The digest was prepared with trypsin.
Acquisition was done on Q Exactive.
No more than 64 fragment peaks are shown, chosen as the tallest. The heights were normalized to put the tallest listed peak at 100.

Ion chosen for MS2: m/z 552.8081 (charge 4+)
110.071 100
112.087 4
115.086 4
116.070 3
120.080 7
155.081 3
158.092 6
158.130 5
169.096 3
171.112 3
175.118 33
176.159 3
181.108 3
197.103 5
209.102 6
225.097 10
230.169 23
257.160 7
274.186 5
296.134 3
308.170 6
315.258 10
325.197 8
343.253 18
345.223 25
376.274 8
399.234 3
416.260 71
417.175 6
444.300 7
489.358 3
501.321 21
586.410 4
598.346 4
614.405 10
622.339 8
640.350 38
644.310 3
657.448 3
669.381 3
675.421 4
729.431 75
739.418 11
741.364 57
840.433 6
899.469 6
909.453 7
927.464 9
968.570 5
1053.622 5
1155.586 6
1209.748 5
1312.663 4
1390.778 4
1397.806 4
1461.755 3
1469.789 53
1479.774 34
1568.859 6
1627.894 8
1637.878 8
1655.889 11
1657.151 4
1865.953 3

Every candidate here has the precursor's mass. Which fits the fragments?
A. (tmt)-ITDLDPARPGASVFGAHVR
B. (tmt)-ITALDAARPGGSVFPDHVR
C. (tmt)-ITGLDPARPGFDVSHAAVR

Option C.

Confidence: very strong, 99%
Fragment annotation:
ion	m/z
imm H	110.071
imm R-NH3	112.087
imm F	120.080
int PG	155.081
y1-NH3	158.092
int PA	169.096
int GL	171.112
y1	175.118
int HA-CO	181.108
int SH-CO	197.103
int HA	209.102
int SH	225.097
whole tag	230.169
y2-NH3	257.160
y2	274.186
int SHA	296.134
a1	315.258
int PAR	325.197
b1	343.253
y3	345.223
y4-NH3	399.234
y4	416.260
int PGFD	417.175
b2	444.300
b3	501.321
a4	586.410
b4	614.405
y6-H2O	622.339
y6	640.350
b5	729.431
y7	739.418
b8	1053.622
y11	1155.586
y14-H2O	1461.755
b12	1469.789
y14	1479.774
b13	1568.859
a14	1627.894
b14-H2O	1637.878
b14	1655.889
y18	1865.953